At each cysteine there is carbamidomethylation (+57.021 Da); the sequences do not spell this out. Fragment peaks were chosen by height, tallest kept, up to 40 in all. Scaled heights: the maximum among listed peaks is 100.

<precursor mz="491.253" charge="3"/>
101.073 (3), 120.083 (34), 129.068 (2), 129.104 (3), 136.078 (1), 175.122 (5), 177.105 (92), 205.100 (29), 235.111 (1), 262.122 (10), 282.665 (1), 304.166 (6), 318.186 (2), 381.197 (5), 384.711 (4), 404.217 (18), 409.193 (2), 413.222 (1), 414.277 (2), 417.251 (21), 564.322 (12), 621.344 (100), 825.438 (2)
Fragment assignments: {"414.277": "y_4+", "129.068": "b_2+", "101.073": "a_2+", "120.083": "Imm-F", "136.078": "Imm-Y"}
Hits:
1. GADFYKNDFPGIK: 0.60
Precursor neutral mass: 1470.737 Da

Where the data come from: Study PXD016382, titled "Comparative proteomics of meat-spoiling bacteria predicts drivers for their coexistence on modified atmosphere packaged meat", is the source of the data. Conditions of this sample: material: bacterial cells; medium: meat simulation medium; time: exponential growth phase. The protease used was trypsin. Instrument = Q Exactive HF-X; fragmentation = HCD.